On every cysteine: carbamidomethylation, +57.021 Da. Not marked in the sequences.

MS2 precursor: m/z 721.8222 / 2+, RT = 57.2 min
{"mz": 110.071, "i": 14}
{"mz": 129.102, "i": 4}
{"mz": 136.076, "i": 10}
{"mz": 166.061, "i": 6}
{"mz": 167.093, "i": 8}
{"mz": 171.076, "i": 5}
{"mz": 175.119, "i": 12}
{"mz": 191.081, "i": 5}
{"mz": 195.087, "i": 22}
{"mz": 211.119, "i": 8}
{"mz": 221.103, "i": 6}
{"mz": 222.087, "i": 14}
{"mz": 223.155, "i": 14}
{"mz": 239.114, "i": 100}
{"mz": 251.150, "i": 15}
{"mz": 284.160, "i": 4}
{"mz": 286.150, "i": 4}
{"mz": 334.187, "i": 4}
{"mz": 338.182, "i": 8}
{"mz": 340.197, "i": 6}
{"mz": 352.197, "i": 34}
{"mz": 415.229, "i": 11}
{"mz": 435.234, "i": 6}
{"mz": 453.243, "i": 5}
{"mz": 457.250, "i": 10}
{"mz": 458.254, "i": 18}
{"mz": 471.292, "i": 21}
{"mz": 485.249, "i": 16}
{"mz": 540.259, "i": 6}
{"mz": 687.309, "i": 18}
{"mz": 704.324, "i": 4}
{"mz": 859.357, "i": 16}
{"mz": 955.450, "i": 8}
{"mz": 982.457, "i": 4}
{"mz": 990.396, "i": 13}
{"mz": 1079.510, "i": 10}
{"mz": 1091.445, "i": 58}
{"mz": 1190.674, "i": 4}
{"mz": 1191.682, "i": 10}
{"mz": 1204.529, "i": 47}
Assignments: 175.119 is y1 +R, 485.249 is y3 +YF, 687.309 is y5 +SD, 859.357 is y7 +GD, 990.396 is y8 +M, 1091.445 is y9 +T, 1204.529 is y10 +I, 239.114 is b2 +TH, 352.197 is b3 +I, 453.243 is b4 +T, 221.103 is b2-H2O, 334.187 is b3-H2O, 435.234 is b4-H2O, 211.119 is a2, 223.155 is HI-CO internal, 251.150 is HI internal, 110.071 is imm. H, 136.076 is imm. Y
What it could be:
* THITMGDSDYFR - high
Formula: C62H91N17O21S; Monoisotopic mass: 1441.6296 Da; Matched intensity: 67%; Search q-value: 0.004; Cleavage: one end was not made by the enzyme; Residues whose order the peaks leave open: T1-H2, G6-D7, S8-D9, Y10-F11

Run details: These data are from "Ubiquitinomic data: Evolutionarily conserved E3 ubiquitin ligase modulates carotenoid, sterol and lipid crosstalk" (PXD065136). Sample source (organism): Phaffia rhodozyma. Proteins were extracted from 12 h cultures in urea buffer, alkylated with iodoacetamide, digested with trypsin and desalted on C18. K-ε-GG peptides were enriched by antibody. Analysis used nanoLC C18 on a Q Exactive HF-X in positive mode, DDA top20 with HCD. The protease here was trypsin. MS instrument: Q Exactive HF-X | fragmentation: HCD.